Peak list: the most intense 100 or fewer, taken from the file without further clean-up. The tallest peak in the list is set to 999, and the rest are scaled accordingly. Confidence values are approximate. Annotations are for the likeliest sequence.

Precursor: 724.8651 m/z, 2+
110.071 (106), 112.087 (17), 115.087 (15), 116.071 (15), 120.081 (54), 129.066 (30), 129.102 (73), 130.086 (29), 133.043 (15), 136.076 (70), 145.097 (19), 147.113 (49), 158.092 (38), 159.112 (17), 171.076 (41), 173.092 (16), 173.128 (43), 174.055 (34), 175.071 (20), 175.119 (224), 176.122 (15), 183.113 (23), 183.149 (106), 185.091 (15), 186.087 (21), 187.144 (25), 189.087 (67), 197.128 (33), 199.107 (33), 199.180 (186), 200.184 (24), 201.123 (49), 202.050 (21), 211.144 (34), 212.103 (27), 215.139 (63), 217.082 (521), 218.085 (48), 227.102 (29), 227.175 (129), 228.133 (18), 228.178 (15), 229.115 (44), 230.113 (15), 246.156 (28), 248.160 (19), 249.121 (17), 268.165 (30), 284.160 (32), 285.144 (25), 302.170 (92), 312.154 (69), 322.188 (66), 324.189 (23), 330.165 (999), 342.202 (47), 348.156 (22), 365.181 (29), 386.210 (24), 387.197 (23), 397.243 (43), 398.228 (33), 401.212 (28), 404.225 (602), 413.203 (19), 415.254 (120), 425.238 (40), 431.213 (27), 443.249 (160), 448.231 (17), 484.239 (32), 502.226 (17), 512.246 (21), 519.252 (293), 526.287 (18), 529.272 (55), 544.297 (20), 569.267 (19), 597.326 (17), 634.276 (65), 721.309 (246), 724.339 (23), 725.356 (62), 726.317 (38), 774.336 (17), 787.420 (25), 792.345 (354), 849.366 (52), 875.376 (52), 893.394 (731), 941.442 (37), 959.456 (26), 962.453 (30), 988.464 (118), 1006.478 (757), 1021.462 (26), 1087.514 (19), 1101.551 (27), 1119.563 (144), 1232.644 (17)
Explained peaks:
| m/z | ion |
|---|---|
| 175.119 | y1 |
| 246.156 | y2 |
| 404.225 | y4 |
| 519.252 | y5 |
| 634.276 | y6 |
| 721.309 | y7 |
| 792.345 | y8 |
| 893.394 | y9 |
| 1006.478 | y10 |
| 1119.563 | y11 |
| 1232.644 | y12 |
| 217.082 | b2 |
| 330.165 | b3 |
| 443.249 | b4 |
| 158.092 | y1-NH3 |
| 386.210 | y4-H2O |
| 387.197 | y4-NH3 |
| 502.226 | y5-NH3 |
| 774.336 | y8-H2O |
| 875.376 | y9-H2O |
| 988.464 | y10-H2O |
| 1101.551 | y11-H2O |
| 312.154 | b3-H2O |
| 425.238 | b4-H2O |
| 189.087 | a2 |
| 302.170 | a3 |
| 415.254 | a4 |
| 145.097 | int. TA-CO |
| 173.092 | int. TA |
| 187.144 | int. LT-CO |
| 197.128 | int. LT-H2O |
| 199.180 | int. LI-CO |
| 212.103 | int. GTA-H2O |
| 215.139 | int. LT |
| 227.175 | int. LI |
| 230.113 | int. GTA |
| 342.202 | int. DLI |
| 112.087 | imm. R-NH3 |
| 176.122 | y1 M+1 |
| 200.184 | int. LI-CO M+1 |
| 218.085 | b2 M+1 |
| 228.178 | int. LI M+1 |
Best match: TDLILTASDDGTAR - 99%
Mods: none
Elemental formula: C59H101N17O25
Calculated monoisotopic mass: 1447.7155 Da
Error: +0.1 ppm
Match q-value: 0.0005
Source protein: Angio-associated migratory cell protein (LOC118273124, A0A2H1WXL3)
Position in protein: 380-393
Species: Spodoptera frugiperda
Measured neutral mass: 1447.716 Da
Order not fixed by the main ion series: T1-D2, G11-T12

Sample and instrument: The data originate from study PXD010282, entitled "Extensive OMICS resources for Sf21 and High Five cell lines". Species in the dataset: Spodoptera frugiperda and Trichoplusia ni. Sample conditions: strain: Sf21; material: cells; extract: tryptic peptides, high pH reversed-phase prefractionated; method: MaxQuant Andromeda peak list, HCD FTMS. The protease here was trypsin. Where isotope peaks gave a fragment's charge, it was converted to its singly charged m/z.